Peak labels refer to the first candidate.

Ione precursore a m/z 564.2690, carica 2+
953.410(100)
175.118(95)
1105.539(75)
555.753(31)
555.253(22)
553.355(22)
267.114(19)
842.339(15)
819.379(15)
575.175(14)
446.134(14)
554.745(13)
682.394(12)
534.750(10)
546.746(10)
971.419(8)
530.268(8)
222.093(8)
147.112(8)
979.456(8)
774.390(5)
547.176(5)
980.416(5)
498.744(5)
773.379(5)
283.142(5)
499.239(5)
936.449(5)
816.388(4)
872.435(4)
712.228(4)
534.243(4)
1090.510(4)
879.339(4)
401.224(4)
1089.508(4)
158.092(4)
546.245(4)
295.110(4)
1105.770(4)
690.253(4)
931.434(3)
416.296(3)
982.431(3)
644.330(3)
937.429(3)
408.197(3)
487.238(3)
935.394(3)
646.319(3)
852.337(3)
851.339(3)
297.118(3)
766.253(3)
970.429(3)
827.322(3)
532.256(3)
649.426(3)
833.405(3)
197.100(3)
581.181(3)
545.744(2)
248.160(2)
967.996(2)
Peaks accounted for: b7 = 953.41 | y1 = 175.12 | parent-NH3++ = 555.75 | y4 = 553.36 | a2 = 267.11 | b4 = 575.18 | b3 = 446.13 | y5 = 682.39 | y7-NH3 = 979.46 | y7++ = 498.74 | y6-NH3 = 816.39 | b5 = 712.23 | y1-NH3 = 158.09 | b2 = 295.11 | y3 = 416.30 | b7-H2O = 935.39
ID: MYEEHLKR and a sodium ion in place of a proton (+21.982 Da), position not fixed by the fragments
Match probability: 0.90
Precursor neutral mass: 1126.523 Da

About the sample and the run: Sample: Rattus norvegicus. Conditions of this sample: material: beta cell line (insulinoma cells); extract: anti-FLAG co-immunoprecipitate, on-bead tryptic digest. Protease for the digest: trypsin. Instrument: Q Exactive, HCD.